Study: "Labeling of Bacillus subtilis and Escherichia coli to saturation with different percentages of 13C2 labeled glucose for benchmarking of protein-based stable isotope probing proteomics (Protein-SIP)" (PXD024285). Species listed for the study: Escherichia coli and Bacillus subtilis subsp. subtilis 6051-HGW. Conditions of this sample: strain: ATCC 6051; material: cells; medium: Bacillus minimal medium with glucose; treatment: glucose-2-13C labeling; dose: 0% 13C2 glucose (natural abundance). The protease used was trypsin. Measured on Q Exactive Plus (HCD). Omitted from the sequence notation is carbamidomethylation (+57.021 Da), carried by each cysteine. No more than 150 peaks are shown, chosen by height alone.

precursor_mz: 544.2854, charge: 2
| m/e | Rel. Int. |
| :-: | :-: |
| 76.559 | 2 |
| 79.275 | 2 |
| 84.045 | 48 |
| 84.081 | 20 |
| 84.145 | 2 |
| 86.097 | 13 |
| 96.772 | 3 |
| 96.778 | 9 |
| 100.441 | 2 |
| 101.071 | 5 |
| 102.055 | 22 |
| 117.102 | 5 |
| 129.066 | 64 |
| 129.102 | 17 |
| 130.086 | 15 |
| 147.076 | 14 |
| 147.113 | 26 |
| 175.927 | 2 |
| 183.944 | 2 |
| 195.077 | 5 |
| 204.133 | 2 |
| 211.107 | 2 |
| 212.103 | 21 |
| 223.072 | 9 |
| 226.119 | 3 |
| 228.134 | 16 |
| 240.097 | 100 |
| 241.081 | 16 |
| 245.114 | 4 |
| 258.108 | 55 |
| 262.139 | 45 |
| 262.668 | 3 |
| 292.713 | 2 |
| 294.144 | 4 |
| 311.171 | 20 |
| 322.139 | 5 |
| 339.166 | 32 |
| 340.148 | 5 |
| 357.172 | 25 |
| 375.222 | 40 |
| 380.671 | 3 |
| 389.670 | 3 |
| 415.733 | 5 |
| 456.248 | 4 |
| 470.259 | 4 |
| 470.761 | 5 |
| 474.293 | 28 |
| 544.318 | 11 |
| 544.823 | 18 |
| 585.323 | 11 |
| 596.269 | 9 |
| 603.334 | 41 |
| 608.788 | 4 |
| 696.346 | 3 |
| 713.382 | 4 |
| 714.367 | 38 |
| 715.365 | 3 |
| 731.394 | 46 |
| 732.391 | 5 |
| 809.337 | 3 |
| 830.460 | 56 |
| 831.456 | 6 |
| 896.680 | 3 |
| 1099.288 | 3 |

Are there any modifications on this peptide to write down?
Nope.

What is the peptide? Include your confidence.
EQVQEVLDK
Probability: 99%

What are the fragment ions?
84.045 immonium E-18, 84.081 immonium K-17, 86.097 immonium L/I, 101.071 immonium Q, 102.055 a1, 129.102 y1-18, 130.086 y1-17, 147.113 y1, 228.134 QV internal, 240.097 b2-18, 241.081 b2-17, 245.114 y2-17, 258.108 b2, 262.139 y2, 339.166 b3-18, 340.148 b3-17, 357.172 b3, 375.222 y3, 415.733 y7^2, 456.248 VQEV internal, 470.259 QEVL internal, 470.761 y8-18^2, 474.293 y4, 585.323 y5-18, 596.269 b5-18, 603.334 y5, 713.382 y6-18, 714.367 y6-17, 715.365 y6-17 isotope, 731.394 y6, 732.391 y6 isotope, 830.460 y7, 831.456 y7 isotope

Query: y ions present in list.
y1, y2, y3, y4, y5, y6 and y7.

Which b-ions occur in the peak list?
b2 and b3.

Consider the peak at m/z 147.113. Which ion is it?
The annotation at m/z 147.113 is y1, which stands for the last residue (K), charge 1+.